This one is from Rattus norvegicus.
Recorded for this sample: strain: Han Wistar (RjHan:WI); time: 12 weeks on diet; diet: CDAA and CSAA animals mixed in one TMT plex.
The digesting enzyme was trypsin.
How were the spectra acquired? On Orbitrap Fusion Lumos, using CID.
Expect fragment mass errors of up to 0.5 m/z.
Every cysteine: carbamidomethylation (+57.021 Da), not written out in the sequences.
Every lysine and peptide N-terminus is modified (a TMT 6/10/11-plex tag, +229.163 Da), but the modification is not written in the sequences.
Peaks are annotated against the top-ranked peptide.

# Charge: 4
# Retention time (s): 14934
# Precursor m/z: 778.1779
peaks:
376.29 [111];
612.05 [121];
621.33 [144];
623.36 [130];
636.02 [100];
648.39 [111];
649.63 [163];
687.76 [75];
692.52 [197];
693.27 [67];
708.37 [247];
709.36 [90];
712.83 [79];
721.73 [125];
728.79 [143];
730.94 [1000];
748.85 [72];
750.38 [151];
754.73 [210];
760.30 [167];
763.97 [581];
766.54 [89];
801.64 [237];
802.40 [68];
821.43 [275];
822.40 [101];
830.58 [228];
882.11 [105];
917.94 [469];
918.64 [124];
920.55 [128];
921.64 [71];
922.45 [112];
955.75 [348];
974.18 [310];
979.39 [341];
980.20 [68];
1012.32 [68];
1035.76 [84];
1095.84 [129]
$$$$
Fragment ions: y5 at 621.33, y6 +S at 708.37, y7 +I at 821.43, y17^2 at 955.75, b8^2 at 636.02, b9^2 +L at 692.52, b12^2 +YTD at 882.11, b13^2 +A at 917.94, b14^2 +L at 974.18, b16^2 +NE at 1095.84, y8 or y16^2 at 920.55, y6+i at 709.36, y7+i at 822.40
Interpretation: MLKPAEAALYTDALNEVISDFIAR (0.90)
Monoisotopic mass: 3108.6935 Da; Error: -3.5 ppm; Share of listed intensity explained: 36%; Bond coverage: 10 of 23; Protein match: Sterol 26-hydroxylase, mitochondrial (Cyp27a1, P17178); Protein positions: 167-190; Species: Rattus norvegicus; Precursor neutral mass: 3108.682 Da; Residues whose order the peaks leave open: M1-A7, Y10-D12, N15-E16, D20-R24